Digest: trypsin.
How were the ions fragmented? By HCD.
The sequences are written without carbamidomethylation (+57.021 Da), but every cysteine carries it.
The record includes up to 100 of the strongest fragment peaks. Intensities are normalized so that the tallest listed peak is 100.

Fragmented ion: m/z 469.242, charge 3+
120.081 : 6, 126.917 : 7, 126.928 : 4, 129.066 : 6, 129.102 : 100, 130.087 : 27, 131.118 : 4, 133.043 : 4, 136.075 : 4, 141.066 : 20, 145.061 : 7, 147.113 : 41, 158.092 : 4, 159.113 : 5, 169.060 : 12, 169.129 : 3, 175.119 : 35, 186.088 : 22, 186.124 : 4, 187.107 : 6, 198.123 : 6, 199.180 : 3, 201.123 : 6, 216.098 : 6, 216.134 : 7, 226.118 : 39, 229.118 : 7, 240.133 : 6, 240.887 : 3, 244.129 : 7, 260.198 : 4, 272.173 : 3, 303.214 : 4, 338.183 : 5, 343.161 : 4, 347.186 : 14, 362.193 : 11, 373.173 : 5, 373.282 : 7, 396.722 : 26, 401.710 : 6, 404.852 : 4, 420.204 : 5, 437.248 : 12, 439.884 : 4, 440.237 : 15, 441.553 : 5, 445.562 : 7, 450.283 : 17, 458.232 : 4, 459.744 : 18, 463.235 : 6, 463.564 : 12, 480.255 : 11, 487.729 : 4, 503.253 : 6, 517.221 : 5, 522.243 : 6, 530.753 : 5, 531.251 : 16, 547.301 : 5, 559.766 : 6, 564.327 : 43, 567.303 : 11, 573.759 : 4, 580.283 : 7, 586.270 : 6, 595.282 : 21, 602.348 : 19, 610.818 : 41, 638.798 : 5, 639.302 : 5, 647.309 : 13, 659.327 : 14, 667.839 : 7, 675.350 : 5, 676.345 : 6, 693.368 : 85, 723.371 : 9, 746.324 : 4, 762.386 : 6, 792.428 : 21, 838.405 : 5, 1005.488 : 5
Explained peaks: y1 at 147.113, y2 at 260.198, y3 at 373.282, y6 at 602.348, y7 at 762.386, y9 at 1005.488, y9^2+ at 503.253, y10^2+ at 567.303, y11^2+ at 610.818, y12^2+ at 667.839, y12^3+ at 445.562, b2 at 186.088, b10^2+ at 517.221, b11^2+ at 573.759, y1-H2O at 129.102, y1-NH3 at 130.087, y12-NH3^2+ at 659.327, b2-NH3 at 169.060, a2 at 158.092, p-H2O^3+ at 463.235, p-NH3^3+ at 463.564, internal GGDL at 343.161, immonium C(cam) at 133.043
Rank 1: ANSKDKCGGDLLK - 0.99
Chemical formula: C57H100N18O21S
Monoisotopic mass: 1404.7031 Da
Bond coverage: 9 of 12
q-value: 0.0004
Neutral mass: 1404.704 Da